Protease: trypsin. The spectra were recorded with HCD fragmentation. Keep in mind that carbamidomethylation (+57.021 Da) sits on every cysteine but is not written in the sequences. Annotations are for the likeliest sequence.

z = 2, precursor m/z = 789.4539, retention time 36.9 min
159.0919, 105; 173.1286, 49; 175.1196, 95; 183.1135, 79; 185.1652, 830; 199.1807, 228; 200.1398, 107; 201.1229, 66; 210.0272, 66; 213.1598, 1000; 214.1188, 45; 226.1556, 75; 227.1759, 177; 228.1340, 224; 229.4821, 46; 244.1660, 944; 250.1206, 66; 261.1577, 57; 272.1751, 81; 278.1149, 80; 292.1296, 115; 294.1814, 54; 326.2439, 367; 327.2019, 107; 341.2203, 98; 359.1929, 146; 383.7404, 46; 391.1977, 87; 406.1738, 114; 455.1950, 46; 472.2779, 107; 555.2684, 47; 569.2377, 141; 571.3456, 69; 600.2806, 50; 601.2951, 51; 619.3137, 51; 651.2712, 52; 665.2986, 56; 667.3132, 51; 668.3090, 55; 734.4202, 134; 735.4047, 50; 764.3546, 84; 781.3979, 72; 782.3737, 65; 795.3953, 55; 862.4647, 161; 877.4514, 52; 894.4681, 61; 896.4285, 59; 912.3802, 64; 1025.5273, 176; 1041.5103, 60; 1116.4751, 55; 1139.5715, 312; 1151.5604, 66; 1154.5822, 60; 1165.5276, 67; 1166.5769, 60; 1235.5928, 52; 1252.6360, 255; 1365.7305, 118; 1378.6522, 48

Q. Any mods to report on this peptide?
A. No, there is none to report.

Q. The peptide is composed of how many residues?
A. Number of residues: 13.

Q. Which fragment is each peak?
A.
244.1660,y2 +PK
359.1929,y3 +D
472.2779,y4 +I
571.3456,y5 +V
862.4647,y7 +QY
1025.5273,y8 +Y
1139.5715,y9 +N
1365.7305,y11 +IL
213.1598,b2 +VI
326.2439,b3 +I
226.1556,y2-H2O
185.1652,a2
199.1807,int. II-CO
200.1398,int. LN-CO
227.1759,int. II
228.1340,int. LN
250.1206,int. NY-CO
278.1149,int. NY
292.1296,int. YQ
341.2203,int. ILN
391.1977,int. LNY
406.1738,int. NYQ
455.1950,int. YQY
569.2377,int. NYQY

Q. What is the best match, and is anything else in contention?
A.
  VIILNYQYVIDPK (99%)

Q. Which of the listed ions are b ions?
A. b2 and b3.

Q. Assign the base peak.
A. The annotation at m/z 213.1598 is b2, which stands for the first 2 residues (VI), charge 1+.

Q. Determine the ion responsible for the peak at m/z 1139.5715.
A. The signal at m/z 1139.5715 is annotated y9: the last 9 residues (NYQYVIDPK), charge 1+.

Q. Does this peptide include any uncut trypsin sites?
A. Count: 0.